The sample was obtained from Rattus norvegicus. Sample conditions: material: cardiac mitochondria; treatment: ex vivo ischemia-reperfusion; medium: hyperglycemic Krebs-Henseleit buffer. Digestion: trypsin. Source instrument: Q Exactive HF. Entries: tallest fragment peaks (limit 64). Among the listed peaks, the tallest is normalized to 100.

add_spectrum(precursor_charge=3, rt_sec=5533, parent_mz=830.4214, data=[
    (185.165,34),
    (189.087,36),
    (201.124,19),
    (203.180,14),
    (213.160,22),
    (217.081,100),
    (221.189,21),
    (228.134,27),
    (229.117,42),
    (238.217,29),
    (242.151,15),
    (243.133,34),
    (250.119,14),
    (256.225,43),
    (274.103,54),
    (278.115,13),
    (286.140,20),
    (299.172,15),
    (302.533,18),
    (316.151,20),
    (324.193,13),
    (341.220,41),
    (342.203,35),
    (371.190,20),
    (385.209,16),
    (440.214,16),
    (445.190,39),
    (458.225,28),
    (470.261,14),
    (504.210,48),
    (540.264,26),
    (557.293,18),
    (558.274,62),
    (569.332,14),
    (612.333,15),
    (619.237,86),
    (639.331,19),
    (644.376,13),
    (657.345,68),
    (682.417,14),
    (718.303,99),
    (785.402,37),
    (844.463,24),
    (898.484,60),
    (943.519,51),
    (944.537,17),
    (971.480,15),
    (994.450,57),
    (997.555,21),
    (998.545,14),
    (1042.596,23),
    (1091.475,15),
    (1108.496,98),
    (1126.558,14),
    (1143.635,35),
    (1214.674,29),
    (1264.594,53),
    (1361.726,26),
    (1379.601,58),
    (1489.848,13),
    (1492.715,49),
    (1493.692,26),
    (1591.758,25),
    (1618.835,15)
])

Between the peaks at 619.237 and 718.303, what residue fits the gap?
Measured gap 99.066 versus residue mass 99.068: a match to valine (V).

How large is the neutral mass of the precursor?
That works out to 2488.242 Da: (m/z − 1.00728) × 3.

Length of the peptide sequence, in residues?
The peptide is 21 residues long.

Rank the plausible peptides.
- SEVELVQIVIDGVNYLVDC[Nethylmaleimide]EK | confident

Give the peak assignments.
185.165 int LV-CO | 189.087 a2 | 201.124 int EV-CO | 213.160 int LV | 217.081 b2 | 228.134 int VQ | 229.117 int EV | 242.151 int QI | 243.133 int EL | 250.119 int NY-CO | 278.115 int NY | 286.140 int IDG | 316.151 b3 | 324.193 int VEL-H2O | 341.220 int LVQ | 342.203 int VEL | 385.209 int VIDG | 445.190 b4 | 470.261 int ELVQ | 504.210 y3 | 540.264 b5-H2O | 558.274 b5 | 619.237 y4 | 639.331 b6-H2O | 657.345 b6 | 718.303 y5 | 785.402 b7 | 898.484 b8 | 994.450 y7 | 997.555 b9 | 1091.475 y8-NH3 | 1108.496 y8 | 1264.594 y10 | 1379.601 y11 | 1591.758 y13

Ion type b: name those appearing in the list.
b2, b3, b4, b5, b6, b7, b8 and b9.

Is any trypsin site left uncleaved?
No.